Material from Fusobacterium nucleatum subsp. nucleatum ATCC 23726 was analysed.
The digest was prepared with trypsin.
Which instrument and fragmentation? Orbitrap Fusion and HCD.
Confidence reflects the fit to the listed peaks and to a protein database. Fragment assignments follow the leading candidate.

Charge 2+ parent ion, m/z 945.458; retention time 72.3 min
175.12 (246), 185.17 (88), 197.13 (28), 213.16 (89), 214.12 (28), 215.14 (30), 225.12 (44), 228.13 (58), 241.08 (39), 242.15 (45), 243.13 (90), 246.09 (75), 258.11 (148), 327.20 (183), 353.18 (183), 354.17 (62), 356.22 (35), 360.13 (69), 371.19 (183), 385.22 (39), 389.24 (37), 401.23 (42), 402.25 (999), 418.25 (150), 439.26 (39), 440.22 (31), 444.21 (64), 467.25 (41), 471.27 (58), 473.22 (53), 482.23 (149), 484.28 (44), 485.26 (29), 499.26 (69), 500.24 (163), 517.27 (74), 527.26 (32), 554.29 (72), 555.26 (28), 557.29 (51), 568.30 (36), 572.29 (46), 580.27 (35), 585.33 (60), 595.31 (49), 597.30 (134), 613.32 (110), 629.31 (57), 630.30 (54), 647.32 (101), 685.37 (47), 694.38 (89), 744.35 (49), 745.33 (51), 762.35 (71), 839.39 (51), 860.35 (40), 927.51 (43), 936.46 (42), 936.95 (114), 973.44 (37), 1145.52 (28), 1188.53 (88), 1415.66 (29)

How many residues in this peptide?
Number of residues: 16.

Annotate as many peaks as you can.
175.12: y1, 327.20: b3, 418.25: y3, 936.95: precursor-NH3++, 647.32: y5, 213.16: b2, 185.17: a2, 1188.53: y10-NH3, 762.35: y6, 360.13: int NMN, 444.21: int SQLD, 629.31: y5-H2O, 630.30: y5-NH3, 473.22: int NMNL, 839.39: y14++, 745.33: y6-NH3, 685.37: b6, 572.29: b5, 936.46: precursor-H2O++, 401.23: y3-NH3, 860.35: y7-NH3, 973.44: y8-NH3, 1415.66: y12-NH3, 555.26: b5-NH3

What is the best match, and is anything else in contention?
IVNMNLSQLDDNDSRR
Posterior probability: 99%

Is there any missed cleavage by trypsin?
Missed cleavage count: 1; located after R15.

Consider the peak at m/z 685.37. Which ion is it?
m/z 685.37 = b6; the first 6 residues (IVNMNL), charge 1+.